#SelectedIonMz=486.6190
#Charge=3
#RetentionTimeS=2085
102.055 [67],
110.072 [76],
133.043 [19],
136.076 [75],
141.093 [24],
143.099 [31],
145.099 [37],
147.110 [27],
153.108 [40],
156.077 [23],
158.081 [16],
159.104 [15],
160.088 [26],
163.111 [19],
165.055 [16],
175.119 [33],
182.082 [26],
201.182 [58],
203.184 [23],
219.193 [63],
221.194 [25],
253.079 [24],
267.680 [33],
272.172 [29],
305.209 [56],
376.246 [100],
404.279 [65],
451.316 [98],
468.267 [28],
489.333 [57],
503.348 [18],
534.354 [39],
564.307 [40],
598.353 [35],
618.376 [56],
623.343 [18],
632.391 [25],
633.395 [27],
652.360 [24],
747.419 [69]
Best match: (+304.21)-AIEELM(+15.99)K(+304.21)
ID confidence: 0.65
Not ruled out: (+304.21)-ALEELM(+15.99)K(+304.21) - 0.35
Measured neutral mass: 1456.835 Da
Identified fragments (best match): 102.055 = immonium E; 376.246 = b1; 451.316 = y1; 489.333 = b2; 534.354 = y2-CH4SO; 598.353 = y2; 618.376 = b3; 747.419 = b4

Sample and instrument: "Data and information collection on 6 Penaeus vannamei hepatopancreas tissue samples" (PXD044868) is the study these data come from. In terms of species, the sample is from Penaeus vannamei. Sample conditions: material: hepatopancreas; treatment: white spot syndrome virus infection; time: 12 h post infection. Protein digestion was performed with trypsin. Mass spectrometer: Q Exactive HF.